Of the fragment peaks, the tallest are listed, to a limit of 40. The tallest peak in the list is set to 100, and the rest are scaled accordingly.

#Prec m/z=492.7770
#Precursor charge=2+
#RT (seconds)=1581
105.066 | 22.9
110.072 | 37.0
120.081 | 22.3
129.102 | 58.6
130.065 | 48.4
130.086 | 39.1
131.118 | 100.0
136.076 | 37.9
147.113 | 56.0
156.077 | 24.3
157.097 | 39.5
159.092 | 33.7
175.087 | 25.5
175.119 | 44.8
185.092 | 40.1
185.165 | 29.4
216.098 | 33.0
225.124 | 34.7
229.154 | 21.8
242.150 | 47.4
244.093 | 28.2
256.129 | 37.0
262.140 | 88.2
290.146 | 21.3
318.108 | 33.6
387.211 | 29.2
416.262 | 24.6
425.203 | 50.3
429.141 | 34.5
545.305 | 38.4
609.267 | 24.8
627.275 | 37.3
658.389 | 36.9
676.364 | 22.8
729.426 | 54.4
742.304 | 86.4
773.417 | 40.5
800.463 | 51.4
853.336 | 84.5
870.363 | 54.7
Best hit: SPAALEAVAR
Conf.: 99%
Chemical formula: C42H73N13O14; Monoisotopic mass: 983.5400 Da; Intensity explained: 25%; Bond coverage: 6 of 9; Protein: Conserved protein (Rv1084, O53432); Position in protein: 225-234; Order taken from the database: S1-P2, A7-A9
Fragment assignments:
157.097 a2
175.119 y1
185.092 b2
242.150 internal-AVA
256.129 b3
416.262 y4
545.305 y5
658.389 y6
729.426 y7
800.463 y8

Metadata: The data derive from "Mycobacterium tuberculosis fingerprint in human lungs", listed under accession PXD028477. Species listed for the study: Homo sapiens and Mycobacterium tuberculosis H37Rv. Recorded for this sample: material: exhaled breath condensate; extract: total protein, trypsin digest. Proteins were digested with trypsin. Tandem mass spectra were obtained on Q Exactive HF-X.